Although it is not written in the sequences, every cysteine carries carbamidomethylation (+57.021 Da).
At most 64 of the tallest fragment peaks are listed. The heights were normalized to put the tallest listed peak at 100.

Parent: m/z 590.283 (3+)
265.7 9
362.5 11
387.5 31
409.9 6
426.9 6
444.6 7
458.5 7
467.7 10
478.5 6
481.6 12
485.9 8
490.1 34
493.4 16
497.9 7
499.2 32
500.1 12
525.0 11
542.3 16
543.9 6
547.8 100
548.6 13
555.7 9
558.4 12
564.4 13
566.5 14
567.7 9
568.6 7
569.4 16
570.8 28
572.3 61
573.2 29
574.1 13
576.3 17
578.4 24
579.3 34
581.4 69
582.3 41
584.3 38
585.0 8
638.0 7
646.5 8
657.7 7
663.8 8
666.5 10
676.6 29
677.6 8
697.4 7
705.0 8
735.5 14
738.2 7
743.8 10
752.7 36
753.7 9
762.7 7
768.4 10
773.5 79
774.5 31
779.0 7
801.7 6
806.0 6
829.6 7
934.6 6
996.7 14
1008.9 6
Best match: GAHDKPETCPPTPFSK
Match confidence: almost certain
Formula: C77H117N21O25S | Calculated mass: 1767.8250 Da | Matched intensity: 39% | Measured neutral mass: 1767.827 Da | Order taken from the database: G1-H3, D4-E7, P13-F14, S15-K16
Fragment matches: y7(2+) (387.5); b8-18(2+) (409.9); y8(2+) (467.7); y4 (478.5); b9-18(2+) (490.1); b9(2+) (499.2); a6 (578.4); y5 (579.3); parent-18(3+) (584.3); b12(2+) (646.5); y6 (676.6); y6 M+1 (677.6); b7 (735.5); y13(2+) (752.7); b14(2+) (768.4); y7 (773.5); y7 M+1 (774.5); b9 (996.7)

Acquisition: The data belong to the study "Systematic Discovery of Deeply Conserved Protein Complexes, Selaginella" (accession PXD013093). The sample comes from Selaginella moellendorffii. enzyme=trypsin. Instrument of acquisition: Orbitrap Fusion Lumos. Expect fragment mass errors of up to 0.5 m/z.